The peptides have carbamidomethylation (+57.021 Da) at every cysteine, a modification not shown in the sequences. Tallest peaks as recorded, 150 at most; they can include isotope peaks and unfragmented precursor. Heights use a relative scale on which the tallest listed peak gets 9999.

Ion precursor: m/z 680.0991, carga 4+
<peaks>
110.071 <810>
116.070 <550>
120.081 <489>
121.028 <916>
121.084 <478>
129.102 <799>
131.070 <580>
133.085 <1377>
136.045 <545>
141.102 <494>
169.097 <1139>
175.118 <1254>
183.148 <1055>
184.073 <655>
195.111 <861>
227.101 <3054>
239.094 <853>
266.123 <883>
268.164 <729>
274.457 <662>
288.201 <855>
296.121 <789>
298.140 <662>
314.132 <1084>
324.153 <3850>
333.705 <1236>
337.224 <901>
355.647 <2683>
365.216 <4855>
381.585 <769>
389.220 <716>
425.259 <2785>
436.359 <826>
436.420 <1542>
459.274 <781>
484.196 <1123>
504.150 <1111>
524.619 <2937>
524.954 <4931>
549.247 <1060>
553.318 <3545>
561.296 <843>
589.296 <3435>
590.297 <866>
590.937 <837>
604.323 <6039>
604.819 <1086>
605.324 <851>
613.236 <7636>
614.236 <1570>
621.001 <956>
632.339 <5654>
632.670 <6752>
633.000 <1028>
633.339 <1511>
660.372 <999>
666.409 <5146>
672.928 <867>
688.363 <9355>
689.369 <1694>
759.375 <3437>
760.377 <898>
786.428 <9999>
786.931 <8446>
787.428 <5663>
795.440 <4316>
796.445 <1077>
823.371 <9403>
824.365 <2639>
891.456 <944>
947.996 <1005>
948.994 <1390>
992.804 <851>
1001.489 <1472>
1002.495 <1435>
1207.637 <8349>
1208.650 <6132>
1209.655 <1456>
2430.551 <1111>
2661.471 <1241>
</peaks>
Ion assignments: 786.428 is y14++ | 823.371 is b7 | 786.931 is y14++ isotope | 1207.637 is y10 | 613.236 is b5 | 632.670 is y17+++ isotope | 1208.650 is y10 isotope | 604.323 is y10++ | 787.428 is y14++ 2nd isotope | 632.339 is y17+++ | 666.409 is y5 | 524.954 is y14+++ isotope | 365.216 is int(PPAV) | 795.440 is y6 | 324.153 is int(PPE) | 553.318 is y4 | 759.375 is b7-CH4SO | 589.296 is int(PPEPPA) | 227.101 is int(EP) | 524.619 is y14+++ | 425.259 is y3 | 355.647 is b6++ | 614.236 is b5 isotope | 633.339 is y17+++ 3rd isotope | 1209.655 is y10 2nd isotope | 175.118 is y1 | 333.705 is y5++ | 169.097 is int(PA) | 484.196 is b4 | 604.819 is y10++ isotope | 314.132 is int(PSE) | 796.445 is y6 isotope | 633.000 is y17+++ 2nd isotope | 947.996 is y17++ | 760.377 is b7-CH4SO isotope | 266.123 is b2 | 590.297 is int(PPEPPA) isotope | 195.111 is int(PP) | 288.201 is y2 | 605.324 is y10++ 2nd isotope | 110.071 is imm(H) | 296.121 is int(PSE-H2O) | 268.164 is int(PAV) | 389.220 is y6-H2O++ | 298.140 is int(AEP) | 141.102 is int(PA-CO)
Proposed peptide: HQM(+15.99)AEPLPPEPPAVPSEVELQHLR
How sure: 90%
Error: +1.1 ppm; Cleavages seen: 13 of 23; Observed mass: 2716.367 Da

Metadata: Source organism: Homo sapiens. Proteolysis was carried out with trypsin. The experiment used HCD for fragmentation.